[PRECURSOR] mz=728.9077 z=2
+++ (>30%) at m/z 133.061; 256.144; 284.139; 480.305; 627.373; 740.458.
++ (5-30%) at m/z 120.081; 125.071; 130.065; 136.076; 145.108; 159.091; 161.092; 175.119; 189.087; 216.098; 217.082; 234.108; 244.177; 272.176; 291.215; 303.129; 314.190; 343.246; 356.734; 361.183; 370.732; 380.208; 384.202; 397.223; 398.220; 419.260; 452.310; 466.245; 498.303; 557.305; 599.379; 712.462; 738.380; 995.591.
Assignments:
y1 +N 133.06
y2 +T 234.11
b1 +[+144.1021]-V 244.18
b2 +V 343.25
b3 +H 480.31
b4 +F 627.37
b5 +L 740.46
b5++ 370.73
b6++ +P 419.26
y2-H2O 216.10
y2-NH3 217.08
y3-H2O 303.13
a3 452.31
a4 599.38
a5 712.46
internal ST-CO 161.09
internal ST 189.09
internal PW-CO 256.14
internal PW 284.14
internal VHF 384.20
internal LPW 397.22
internal HFL 398.22
imm. F 120.08
imm. W 159.09
intact tag 145.11
Possible peptides:
#1 [+144.1021]-VVHFLPWISTN - near certain, 99%
Formula: C68[13C]3H105N16[15N]O16
Error: +0.8 ppm
Explained intensity: 83%
Bond coverage: 8 of 10
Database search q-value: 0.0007
Peptide ends: one end was not made by the enzyme
Order taken from the database: W7-S9

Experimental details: organism=Mus musculus. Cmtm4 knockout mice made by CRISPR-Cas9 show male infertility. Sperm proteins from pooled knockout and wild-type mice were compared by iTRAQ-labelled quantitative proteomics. Recorded for this sample: material: sperm; itraq mix: Cmtm4 knockout and wild type. For digestion, trypsin was used. Mass spectrometer: Q Exactive.